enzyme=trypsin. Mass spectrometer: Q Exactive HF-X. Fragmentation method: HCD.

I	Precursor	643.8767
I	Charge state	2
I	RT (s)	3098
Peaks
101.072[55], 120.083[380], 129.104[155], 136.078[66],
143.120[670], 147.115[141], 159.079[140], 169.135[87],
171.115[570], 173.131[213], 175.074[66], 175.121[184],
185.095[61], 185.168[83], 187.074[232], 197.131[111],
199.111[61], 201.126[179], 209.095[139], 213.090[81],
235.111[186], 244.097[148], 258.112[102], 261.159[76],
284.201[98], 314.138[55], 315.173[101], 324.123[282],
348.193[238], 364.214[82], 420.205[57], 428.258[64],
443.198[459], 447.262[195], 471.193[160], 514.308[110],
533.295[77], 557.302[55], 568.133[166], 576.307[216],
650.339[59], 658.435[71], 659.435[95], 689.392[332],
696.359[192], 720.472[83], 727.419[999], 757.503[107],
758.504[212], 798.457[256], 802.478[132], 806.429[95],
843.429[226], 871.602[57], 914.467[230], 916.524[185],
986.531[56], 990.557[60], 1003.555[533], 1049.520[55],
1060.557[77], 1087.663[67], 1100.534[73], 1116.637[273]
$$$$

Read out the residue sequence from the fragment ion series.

Taking the precursor at m/z 643.8767 with its charge of 2+, we get a neutral mass of 1285.739 Da.

With water plus a proton (19.018) as the starting point, the y ladder from the C-terminus reads:
y1 147.115: +128.097 = K
y2 261.159: +114.044 = N
y3 348.193: +87.034 = S
y4 447.262: +99.069 = V
y5 576.307: +129.045 = E
y6 689.392: +113.085 = L/I
y7 802.478: +113.086 = L/I
y8 916.524: +114.046 = N
y9 1003.555: +87.031 = S
y10 1116.637: +113.082 = L/I
From the final y ion to the full peptide (MH+): 170.11 = perhaps A + V, or G + L/I (order unknown)

b ladder (N-terminus first), start = proton (1.007):
b2 171.115: +170.108 = perhaps A + V, or G + L/I (order unknown)
b3 284.201: +113.086 = L/I

Sequence with mass gaps: [170.108]LSNLLEVSNK. Each L may be isoleucine.

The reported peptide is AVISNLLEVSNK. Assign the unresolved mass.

Gap 170.108 -> AV (170.106)
Peptide mass: 1285.724 Da (calculated).

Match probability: 0.99
Peaks accounted for: 129.10 is y_1-18, 143.12 is a_2, 147.12 is y_1, 171.12 is b_2, 261.16 is y_2, 284.20 is b_3, 315.17 is int ISN, 348.19 is y_3, 428.26 is int ISNL, 447.26 is y_4, 576.31 is y_5, 689.39 is y_6, 802.48 is y_7, 916.52 is y_8, 986.53 is y_9-17, 1003.56 is y_9, 1116.64 is y_10